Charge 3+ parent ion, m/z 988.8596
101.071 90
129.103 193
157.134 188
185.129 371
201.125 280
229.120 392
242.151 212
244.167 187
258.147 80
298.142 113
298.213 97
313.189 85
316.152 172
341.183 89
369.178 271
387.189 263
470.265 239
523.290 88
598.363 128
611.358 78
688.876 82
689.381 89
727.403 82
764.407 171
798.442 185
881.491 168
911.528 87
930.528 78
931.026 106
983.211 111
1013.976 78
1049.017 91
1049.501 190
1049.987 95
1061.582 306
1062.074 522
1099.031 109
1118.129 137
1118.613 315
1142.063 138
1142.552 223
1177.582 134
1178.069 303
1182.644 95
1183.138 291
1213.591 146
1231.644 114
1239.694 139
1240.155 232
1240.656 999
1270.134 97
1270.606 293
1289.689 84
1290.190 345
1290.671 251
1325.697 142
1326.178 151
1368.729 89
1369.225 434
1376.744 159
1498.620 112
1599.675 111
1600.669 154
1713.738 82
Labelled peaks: 129.103 y1-H2O; 201.125 a2; 229.120 b2; 242.151 int. GLA; 258.147 int. SAV; 298.142 b3-H2O; 316.152 b3; 369.178 b4-H2O; 387.189 b4; 688.876 y14++; 689.381 y14++ M+1; 881.491 y9; 930.528 y19++; 931.026 y19++ M+1; 1061.582 y21++; 1118.129 y22++; 1182.644 y12; 1231.644 y24-NH3++; 1239.694 y13; 1240.155 y24++; 1289.689 y25++; 1368.729 y27++; 1376.744 y14
Assignment: VESAVDEIFDVALSLHGTLSGEHGIGLAK, probability 0.90
Modifications: none | Error: +11.1 ppm | Share of listed intensity explained: 32% | Organism: Nitratidesulfovibrio vulgaris | Measured neutral mass: 2963.557 Da | Order not shown by the fragments: V1-E2, D6-E7, F9-D10, V11-L15, T18-S20, G21-K29

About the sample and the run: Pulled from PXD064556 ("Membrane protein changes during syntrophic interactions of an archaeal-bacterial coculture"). Organisms in this study: Nitratidesulfovibrio vulgaris str. Hildenborough and Methanococcus maripaludis S2. Sample details: material: whole cells; medium: CCMA medium, anaerobic, 37 °C; time: stationary phase. The protease used was trypsin. The fragmentation method was HCD, and the measurements were made on Orbitrap Exploris 480.